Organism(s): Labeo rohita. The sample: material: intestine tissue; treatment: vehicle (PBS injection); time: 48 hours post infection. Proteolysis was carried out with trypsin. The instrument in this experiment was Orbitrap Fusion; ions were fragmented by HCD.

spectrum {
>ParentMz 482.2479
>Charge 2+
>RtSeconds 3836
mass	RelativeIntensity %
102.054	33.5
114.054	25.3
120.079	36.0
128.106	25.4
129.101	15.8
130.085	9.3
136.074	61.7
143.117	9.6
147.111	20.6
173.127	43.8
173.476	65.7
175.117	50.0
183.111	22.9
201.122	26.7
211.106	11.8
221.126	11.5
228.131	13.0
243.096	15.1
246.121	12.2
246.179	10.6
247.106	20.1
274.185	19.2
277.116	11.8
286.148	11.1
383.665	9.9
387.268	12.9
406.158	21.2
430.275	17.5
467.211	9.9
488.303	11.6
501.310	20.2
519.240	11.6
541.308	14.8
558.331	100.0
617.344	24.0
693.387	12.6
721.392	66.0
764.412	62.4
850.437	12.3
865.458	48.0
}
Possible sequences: {"(+42.01)-AEYGNLVR": "99%"}
Modifications: acetylation on the N-terminus; Formula: C42H66N12O14; Theoretical neutral mass: 962.4821 Da; Precursor error: -0.9 ppm; Explained intensity: 45%; Protein match: NADH dehydrogenase [ubiquinone] 1 alpha subcomplex subunit 12 (ROHU_033580, A0A498L9Q3); Protein's organism: Labeo rohita; Observed mass: 962.481 Da; Residues the ladder does not order: none
Assignments: 102.05 -> imm. E | 114.05 -> b1 | 136.07 -> imm. Y | 175.12 -> y1 | 228.13 -> int NL | 243.10 -> b2 | 274.19 -> y2 | 387.27 -> y3 | 406.16 -> b3 | 501.31 -> y4 | 541.31 -> y5-NH3 | 558.33 -> y5 | 721.39 -> y6 | 850.44 -> y7
Likely also present: VTFEELVK, charge 2, m/z 482.77; its peaks: 147.11 -> y1 | 201.12 -> b2 | 246.18 -> y2 | 488.30 -> y4 | 617.34 -> y5 | 764.41 -> y6 | 865.46 -> y7